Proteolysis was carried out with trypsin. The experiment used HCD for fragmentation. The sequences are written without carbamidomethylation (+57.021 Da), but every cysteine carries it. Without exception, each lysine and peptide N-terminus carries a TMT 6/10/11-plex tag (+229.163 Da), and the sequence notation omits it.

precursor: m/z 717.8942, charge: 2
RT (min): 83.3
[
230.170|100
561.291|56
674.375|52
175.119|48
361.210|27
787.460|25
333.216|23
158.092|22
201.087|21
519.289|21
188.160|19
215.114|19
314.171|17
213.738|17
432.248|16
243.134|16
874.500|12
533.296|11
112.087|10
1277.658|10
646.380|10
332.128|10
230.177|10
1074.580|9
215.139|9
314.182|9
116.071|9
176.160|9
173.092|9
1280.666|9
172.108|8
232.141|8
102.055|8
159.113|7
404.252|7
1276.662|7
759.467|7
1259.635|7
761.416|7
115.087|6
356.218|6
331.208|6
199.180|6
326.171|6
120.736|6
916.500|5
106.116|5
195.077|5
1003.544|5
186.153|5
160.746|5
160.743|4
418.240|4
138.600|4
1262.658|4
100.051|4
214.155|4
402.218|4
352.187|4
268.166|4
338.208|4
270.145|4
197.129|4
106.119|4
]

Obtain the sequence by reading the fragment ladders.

Charge 2+ and m/z 717.8942 put the neutral mass of the precursor at 1433.774 Da.

y ions read from the C-terminal end; the starting point is water plus a proton (19.018):
y1 175.119: +156.101 = R
y2 232.141: +57.022 = G
y3 331.208: +99.067 = V
y4 418.240: +87.032 = S
y5 519.289: +101.049 = T
y7 761.416: +242.127 = perhaps E + L/I (order unknown)
y8 874.500: +113.084 = L/I
y9 1003.544: +129.044 = E
y10 1074.580: +71.036 = A
Gap between the last y ion and the whole peptide (MH+): 360.20 = M with the terminal +229.16

In the b series, reading runs from the N-terminus and begins at a proton (1.007):
b1 361.210: +360.203 = M with the terminal +229.16
b2 432.248: +71.038 = A
b3 561.291: +129.043 = E
b4 674.375: +113.084 = L/I
b5 787.460: +113.085 = L/I
b6 916.500: +129.040 = E

MAELLETSVGR is the matched peptide, and its calculated mass is 1433.775 Da. The mass differences alone cannot distinguish L from I.

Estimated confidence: 99%
Ion assignments: immonium E at 102.055; immonium R-NH3 at 112.087; y(1)-NH3 at 158.092; int. AE-CO at 173.092; y(1) at 175.119; int. AE at 201.087; y(2)-NH3 at 215.114; int. EL-CO at 215.139; intact tag at 230.170; y(2) at 232.141; int. EL at 243.134; int. AEL at 314.171; y(3)-NH3 at 314.182; y(3) at 331.208; a(1) at 333.216; int. ELL-H2O at 338.208; int. ELL at 356.218; b(1) at 361.210; a(2) at 404.252; y(4) at 418.240; b(2) at 432.248; y(5) at 519.289; a(3) at 533.296; b(3) at 561.291; a(4) at 646.380; b(4) at 674.375; a(5) at 759.467; y(7) at 761.416; b(5) at 787.460; y(8) at 874.500; b(6) at 916.500; y(9) at 1003.544; y(10) at 1074.580